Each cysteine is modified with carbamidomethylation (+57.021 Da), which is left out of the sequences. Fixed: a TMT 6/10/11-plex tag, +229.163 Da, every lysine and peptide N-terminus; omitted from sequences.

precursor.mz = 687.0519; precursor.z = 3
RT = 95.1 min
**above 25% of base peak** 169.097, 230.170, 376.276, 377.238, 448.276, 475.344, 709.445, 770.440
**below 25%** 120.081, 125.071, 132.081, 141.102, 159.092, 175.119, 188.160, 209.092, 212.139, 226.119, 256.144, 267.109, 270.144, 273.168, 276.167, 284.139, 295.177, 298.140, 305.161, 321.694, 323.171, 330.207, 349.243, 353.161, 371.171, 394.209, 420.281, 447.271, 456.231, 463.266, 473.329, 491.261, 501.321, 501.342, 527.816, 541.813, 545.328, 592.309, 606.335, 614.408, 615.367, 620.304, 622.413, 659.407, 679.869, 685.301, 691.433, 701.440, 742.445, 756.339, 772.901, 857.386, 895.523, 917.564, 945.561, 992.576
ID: FAPPQPAEPWSFVK
Confidence: confident, 99%
Could also be: none close
Formula: C95[13C]8H149N19[15N]2O23; Calculated monoisotopic mass: 2058.1344 Da; Error: -0.3 ppm; Explained intensity: 77%; Bonds covered: 10 of 13; Measured neutral mass: 2058.134 Da; Order taken from the database: P4-Q5, P6-E8
Labelled peaks: y1 at 376.28, y2 at 475.34, y3 at 622.41, y4 at 709.45, y5 at 895.52, y6 at 992.58, b1 at 377.24, b2 at 448.28, b3 at 545.33, b5 at 770.44, y4-H2O at 691.43, a1 at 349.24, a2 at 420.28, a5 at 742.45, internal AP-CO at 141.10, internal AP at 169.10, internal PQ at 226.12, internal PW-CO at 256.14, internal PW at 284.14, internal PAE at 298.14, internal PPQ at 323.17, internal PWS-H2O at 353.16, internal PWS at 371.17, internal APPQ at 394.21, internal PPQPA at 491.26, internal PPQPAE at 620.30, immonium F at 120.08, immonium W at 159.09, cleaved tag at 230.17
Further peaks fit a co-eluting peptide: TLGISPFHEFADVVFTANDSGHR, charge 4, m/z 687.35; its peaks: y1 at 175.12, y4 at 456.23, b3 at 501.32, b4 at 614.41, y6 at 685.30, b5 at 701.44, y7 at 756.34, y8 at 857.39, b7 at 945.56

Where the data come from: The sample is from Mus musculus. The peptides come from proteins digested with trypsin. Instrument: Q Exactive HF.